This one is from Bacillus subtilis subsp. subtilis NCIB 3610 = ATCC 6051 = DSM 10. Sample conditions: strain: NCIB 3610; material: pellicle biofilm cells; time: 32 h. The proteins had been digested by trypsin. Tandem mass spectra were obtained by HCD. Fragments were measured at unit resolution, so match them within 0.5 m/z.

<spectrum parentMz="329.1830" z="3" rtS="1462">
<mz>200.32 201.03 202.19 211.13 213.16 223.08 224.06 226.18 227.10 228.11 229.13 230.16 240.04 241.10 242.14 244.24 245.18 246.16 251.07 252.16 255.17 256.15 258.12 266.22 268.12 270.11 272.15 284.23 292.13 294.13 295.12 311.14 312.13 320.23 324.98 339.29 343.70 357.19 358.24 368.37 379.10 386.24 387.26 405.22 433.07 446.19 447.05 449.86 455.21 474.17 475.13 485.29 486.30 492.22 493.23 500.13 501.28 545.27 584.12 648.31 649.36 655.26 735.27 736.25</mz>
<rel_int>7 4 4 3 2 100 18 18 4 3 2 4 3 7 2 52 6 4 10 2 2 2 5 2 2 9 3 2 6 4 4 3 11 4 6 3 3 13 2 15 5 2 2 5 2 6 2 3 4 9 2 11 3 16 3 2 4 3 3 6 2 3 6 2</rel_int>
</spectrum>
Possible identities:
1) SYSYKLPK (99%)
Elemental formula: C47H72N10O13
Calculated monoisotopic mass: 984.5280 Da
Mass error: -0.9 ppm
Share of listed intensity explained: 50%
Bond coverage: 5 of 7
Source protein: Large ribosomal subunit protein uL4 (rplD, P42921)
Observed mass: 984.527 Da
Peak identities: 223.08 -> a2; 226.18 -> y2-H2O; 244.24 -> y2; 251.07 -> b2; 357.19 -> y3; 358.24 -> y3 13C; 368.37 -> y6++; 485.29 -> y4; 486.30 -> y4 13C; 648.31 -> y5; 649.36 -> y5 13C